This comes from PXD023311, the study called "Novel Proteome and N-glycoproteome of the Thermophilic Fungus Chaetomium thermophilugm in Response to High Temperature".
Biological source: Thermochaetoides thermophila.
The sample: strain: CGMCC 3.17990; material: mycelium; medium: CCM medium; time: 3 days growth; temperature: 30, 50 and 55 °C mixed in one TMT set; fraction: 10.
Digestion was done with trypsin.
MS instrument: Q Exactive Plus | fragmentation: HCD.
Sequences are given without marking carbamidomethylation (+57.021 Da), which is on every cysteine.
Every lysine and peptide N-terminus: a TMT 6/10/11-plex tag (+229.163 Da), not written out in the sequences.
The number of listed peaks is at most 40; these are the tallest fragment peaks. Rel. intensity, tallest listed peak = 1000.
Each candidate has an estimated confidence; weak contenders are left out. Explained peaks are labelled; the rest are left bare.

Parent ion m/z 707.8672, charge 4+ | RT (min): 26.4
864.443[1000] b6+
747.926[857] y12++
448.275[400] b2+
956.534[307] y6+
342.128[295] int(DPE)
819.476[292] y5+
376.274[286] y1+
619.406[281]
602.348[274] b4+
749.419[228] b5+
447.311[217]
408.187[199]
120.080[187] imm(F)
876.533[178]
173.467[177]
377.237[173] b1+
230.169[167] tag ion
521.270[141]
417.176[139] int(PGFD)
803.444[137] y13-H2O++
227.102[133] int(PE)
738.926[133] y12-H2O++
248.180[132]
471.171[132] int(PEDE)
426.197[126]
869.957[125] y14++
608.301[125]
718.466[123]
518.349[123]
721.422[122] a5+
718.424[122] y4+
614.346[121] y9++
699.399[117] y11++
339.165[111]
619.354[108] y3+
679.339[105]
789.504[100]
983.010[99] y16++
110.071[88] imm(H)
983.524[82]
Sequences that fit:
#1 FAPGFDPEDEPGLGTIHTVNEK	99%
Molecular formula: C122[13C]8H196N28[15N]2O40; Calculated mass: 2827.4434 Da; Explained intensity: 73%; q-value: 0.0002; Protein match: Peptidase M20 dimerisation domain-containing protein (CTHT_0031810, G0S4V5); Residues: 543-564; Organism: Chaetomium thermophilum; Residues the ladder does not order: P3-G4, P7-E8, D9-E10, G12-L13, G14-I16, N20-E21